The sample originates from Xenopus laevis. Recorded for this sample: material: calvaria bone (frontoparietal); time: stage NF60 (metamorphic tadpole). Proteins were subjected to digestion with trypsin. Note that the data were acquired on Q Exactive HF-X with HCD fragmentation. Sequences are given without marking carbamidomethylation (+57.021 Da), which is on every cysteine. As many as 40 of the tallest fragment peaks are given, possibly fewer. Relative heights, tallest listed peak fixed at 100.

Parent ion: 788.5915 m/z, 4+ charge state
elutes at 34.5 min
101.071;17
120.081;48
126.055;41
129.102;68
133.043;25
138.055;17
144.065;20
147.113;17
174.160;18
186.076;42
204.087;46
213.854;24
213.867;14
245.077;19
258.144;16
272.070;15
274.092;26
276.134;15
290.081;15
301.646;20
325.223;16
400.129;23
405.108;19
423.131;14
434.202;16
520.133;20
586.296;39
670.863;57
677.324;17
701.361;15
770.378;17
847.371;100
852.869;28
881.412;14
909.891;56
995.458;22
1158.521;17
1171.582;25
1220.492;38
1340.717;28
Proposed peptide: TGFQGPLCDEDINECEDPVKPSGGCNQK (confidence 90%)
Formula: C128H199N37O50S3
Explained intensity: 51%
Cleavages seen: 8 of 27
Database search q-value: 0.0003
Source protein: Vitamin K-dependent protein S (pros1.L, A0A8J0UCB6)
Taxon: Xenopus laevis
Measured neutral mass: 3150.337 Da
Order not fixed by the main ion series: T1-Q4, G5-L7, C8-D11, E14-D17, P18-K20, P21-Q27
Labelled peaks:
847.371 y8
129.102 y1-H2O
909.891 y16++
120.081 Imm-F
586.296 y11++
1220.492 b11
852.869 y15++
133.043 Imm-C(cam)
1171.582 y11
520.133 int(CDED)
405.108 int(CDE)
147.113 y1
101.071 Imm-Q
325.223 int(PVK)
434.202 b4
258.144 y2-NH3
701.361 b7